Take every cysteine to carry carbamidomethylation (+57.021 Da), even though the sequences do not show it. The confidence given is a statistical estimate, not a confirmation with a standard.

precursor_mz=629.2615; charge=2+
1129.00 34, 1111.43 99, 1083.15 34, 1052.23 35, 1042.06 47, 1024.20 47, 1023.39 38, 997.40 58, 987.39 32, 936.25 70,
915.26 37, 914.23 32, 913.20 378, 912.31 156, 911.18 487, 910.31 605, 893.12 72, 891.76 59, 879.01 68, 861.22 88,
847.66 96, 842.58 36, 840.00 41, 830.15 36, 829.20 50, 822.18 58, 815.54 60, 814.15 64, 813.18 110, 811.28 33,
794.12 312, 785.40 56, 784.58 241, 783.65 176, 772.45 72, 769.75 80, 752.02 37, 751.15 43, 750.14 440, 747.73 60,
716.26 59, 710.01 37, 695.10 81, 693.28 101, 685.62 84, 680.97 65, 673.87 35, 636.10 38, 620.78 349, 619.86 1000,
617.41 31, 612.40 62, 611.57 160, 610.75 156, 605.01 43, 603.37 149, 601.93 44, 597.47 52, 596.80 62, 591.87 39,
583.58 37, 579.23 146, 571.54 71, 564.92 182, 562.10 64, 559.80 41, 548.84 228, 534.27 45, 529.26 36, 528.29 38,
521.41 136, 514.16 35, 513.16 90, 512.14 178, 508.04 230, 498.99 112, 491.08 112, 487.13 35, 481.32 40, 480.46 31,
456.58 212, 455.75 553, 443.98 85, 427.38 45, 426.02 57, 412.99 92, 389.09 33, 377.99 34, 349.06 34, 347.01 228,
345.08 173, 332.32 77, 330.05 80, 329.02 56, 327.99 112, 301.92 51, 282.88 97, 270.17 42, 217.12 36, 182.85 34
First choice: TDQYGGSMENR - almost certain
Mods: none | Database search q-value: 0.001 | Source protein: NADH:flavin oxidoreductase/NADH oxidase N-terminal domain-containing protein (KP509_11G058200, A0A8T2TSW2) | Position in protein: 204-214 | Species: Ceratopteris richardii | Order not shown by the fragments: T1-D2, M8-N10
Peak identities:
217.12,b2
327.99,b3-17
345.08,b3
347.01,y6^2
491.08,b4-17
508.04,b4
521.41,y9^2
548.84,y4
564.92,b5
605.01,b6-17
619.86,parent-18^2
636.10,y5
693.28,y6
750.14,y7
751.15,y7 isotope
822.18,b8-18
913.20,y8
914.23,y8 isotope
1083.15,b10

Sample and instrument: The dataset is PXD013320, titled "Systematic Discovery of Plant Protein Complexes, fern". In terms of species, the sample is from Ceratopteris richardii. Proteins were cut into peptides with trypsin. The spectra were recorded on Orbitrap Fusion. Fragment m/z values are accurate only to about 0.5.